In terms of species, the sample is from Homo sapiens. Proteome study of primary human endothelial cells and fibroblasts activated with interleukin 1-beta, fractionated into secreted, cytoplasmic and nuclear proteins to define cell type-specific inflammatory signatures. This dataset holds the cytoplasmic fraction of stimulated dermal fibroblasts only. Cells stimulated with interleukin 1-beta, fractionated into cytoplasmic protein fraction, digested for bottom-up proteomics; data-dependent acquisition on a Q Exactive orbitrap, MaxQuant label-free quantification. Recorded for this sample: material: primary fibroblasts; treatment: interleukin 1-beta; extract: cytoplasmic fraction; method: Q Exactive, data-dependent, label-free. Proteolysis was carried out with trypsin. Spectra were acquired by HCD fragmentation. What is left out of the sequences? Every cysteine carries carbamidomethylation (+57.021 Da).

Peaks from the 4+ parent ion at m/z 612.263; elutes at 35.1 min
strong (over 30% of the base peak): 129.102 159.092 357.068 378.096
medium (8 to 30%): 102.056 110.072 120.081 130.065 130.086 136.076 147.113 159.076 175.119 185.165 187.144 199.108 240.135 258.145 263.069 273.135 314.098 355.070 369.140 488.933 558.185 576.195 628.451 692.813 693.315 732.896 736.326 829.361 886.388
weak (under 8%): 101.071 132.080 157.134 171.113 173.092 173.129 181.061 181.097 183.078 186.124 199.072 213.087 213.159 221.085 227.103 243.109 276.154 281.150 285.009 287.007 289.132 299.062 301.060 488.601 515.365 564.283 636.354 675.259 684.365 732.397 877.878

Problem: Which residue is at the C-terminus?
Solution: Residue: lysine (K).

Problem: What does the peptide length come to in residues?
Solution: 19 residues long.

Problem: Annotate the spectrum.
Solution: 147.113 y1, 276.154 y2, 564.283 y4, 693.315 y5, 692.813 y10²⁺, 736.326 y11²⁺, 829.361 y12²⁺, 886.388 y13²⁺, 263.069 b2, 378.096 b3, 576.195 b5, 675.259 b6, 129.102 y1-H2O, 130.086 y1-NH3, 258.145 y2-H2O, 877.878 y13-NH3²⁺, 199.072 b2-CH4SO, 314.098 b3-CH4SO, 558.185 b5-H2O, 102.056 E immonium, 136.076 Y immonium, 159.092 W immonium

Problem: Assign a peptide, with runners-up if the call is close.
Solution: M(ox)DDPTVNWSNERYEECKEK 0.99